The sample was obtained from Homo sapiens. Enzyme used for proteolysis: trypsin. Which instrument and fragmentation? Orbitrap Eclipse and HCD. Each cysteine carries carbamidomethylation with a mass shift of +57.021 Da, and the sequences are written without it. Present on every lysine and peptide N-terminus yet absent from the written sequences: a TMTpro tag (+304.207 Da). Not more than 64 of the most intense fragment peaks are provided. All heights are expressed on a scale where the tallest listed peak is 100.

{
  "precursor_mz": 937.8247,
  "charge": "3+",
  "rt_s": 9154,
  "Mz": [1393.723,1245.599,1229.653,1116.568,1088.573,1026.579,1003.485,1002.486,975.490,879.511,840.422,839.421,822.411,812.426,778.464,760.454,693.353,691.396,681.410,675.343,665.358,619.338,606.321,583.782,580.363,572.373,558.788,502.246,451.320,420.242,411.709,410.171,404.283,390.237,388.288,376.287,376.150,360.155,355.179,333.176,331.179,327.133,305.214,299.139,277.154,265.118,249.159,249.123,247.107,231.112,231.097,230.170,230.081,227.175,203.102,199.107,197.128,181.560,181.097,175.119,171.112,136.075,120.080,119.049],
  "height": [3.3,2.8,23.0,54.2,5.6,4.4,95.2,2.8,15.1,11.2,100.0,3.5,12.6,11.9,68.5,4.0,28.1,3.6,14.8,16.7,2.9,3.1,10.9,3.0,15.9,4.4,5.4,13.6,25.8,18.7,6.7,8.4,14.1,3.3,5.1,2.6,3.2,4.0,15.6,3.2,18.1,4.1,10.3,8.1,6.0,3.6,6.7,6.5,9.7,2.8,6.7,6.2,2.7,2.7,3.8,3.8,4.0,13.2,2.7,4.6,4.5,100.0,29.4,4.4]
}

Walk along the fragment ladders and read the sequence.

The neutral mass of the precursor (m/z 937.8247, 3+) is 2810.452 Da.

y series, reading in from the C-terminus, initial value water plus a proton (19.018):
y1 451.320: +432.302 = K(+304.21)
y2 580.363: +129.043 = E
y3 681.410: +101.047 = T
y4 778.464: +97.054 = P
y5 879.511: +101.047 = T
y6 1026.579: +147.068 = F
What remains between the final y ion and the whole peptide (MH+)? 1784.88 = an unassigned stretch

Stepping through the b ions from the N-terminus, beginning from a proton (1.007):
b1 420.242: +419.235 = D with the terminal +304.21
b2 606.321: +186.079 = W
b3 693.353: +87.032 = S
b4 840.422: +147.069 = F
b5 1003.485: +163.063 = Y
b6 1116.568: +113.083 = L/I
b7 1229.653: +113.085 = L/I

From b 1229.653, y 1026.579 and the neutral mass: 556.23 = an unassigned stretch

What the steps support is DWSFYLL<556.23>FTPTEK; they leave the rest open. I and L are not distinguished.

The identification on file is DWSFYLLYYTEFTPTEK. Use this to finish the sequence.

YYTE weighs 556.217, for the gap of 556.23.
Peptide mass: 2810.434 Da (calculated).

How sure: 90%
Fragment matches: {"840.422": "b(4)", "136.075": "imm(Y)", "1003.485": "b(5)", "778.464": "y(4)", "1116.568": "b(6)", "120.080": "imm(F)", "693.353": "b(3)", "451.320": "y(1)", "1229.653": "b(7)", "420.242": "b(1)", "675.343": "b(3)-H2O", "580.363": "y(2)", "975.490": "a(5)", "681.410": "y(3)", "822.411": "b(4)-H2O", "812.426": "a(4)", "879.511": "y(5)", "606.321": "b(2)", "305.214": "cleaved tag", "247.107": "YT-H2O internal", "299.139": "YY-CO internal", "249.159": "YL-CO internal", "231.097": "TE internal", "249.123": "FT internal", "277.154": "YL internal", "1088.573": "a(6)", "171.112": "TP-CO internal", "1026.579": "y(6)", "327.133": "YY internal", "760.454": "y(4)-H2O", "203.102": "TE-CO internal", "199.107": "TP internal", "265.118": "YT internal", "390.237": "YLL internal", "665.358": "a(3)", "231.112": "FT-H2O internal", "227.175": "LL internal", "181.097": "TP-H2O internal"}